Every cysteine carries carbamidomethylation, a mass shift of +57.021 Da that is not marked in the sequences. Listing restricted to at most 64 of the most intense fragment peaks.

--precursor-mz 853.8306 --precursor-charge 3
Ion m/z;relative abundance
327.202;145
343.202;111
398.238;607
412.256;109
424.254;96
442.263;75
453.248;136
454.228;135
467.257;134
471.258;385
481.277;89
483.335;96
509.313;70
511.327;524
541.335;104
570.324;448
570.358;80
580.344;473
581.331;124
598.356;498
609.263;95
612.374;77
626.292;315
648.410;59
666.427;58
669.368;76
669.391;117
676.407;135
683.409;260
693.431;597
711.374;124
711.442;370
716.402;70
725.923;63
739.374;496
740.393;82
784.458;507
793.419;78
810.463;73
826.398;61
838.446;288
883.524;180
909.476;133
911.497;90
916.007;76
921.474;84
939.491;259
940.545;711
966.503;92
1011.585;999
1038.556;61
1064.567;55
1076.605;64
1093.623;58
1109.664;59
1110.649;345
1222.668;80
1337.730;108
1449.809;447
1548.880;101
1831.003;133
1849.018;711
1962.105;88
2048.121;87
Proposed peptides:
1. IVNAISLPAQSAGNLVAGVTIVQLT(-h2o)Q (prob. 85%)
Formula: C114H195N31O35 | Explained intensity: 70% | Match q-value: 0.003 | From protein: Virion protein (A0A6M4B7P5) | Location: 186-211 | Observed mass: 2558.470 Da | Order not fixed by the main ion series: I1-N3, P8-G13, N14-L15, L24-Q26
Explained peaks:
327.202 → b3
343.202 → y3
398.238 → b4
424.254 → int(VQLT(-h2o))
442.263 → int(TIVQ)
453.248 → y4-H2O
454.228 → y4-NH3
471.258 → y4
511.327 → b5
570.324 → y5
570.358 → a6
580.344 → b6-H2O
581.331 → b6-NH3
598.356 → b6
683.409 → y6
693.431 → b7-H2O
711.442 → b7
784.458 → y7
883.524 → y8
940.545 → y9
1011.585 → y10
1076.605 → b11-H2O
1093.623 → y11-NH3
1110.649 → y11
1222.668 → b13
1449.809 → b15
1548.880 → b16
1831.003 → y19-H2O
1849.018 → y19
1962.105 → y20

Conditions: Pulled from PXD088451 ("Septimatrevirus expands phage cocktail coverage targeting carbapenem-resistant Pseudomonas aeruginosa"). The proteins had been digested by trypsin. Run on timsTOF HT.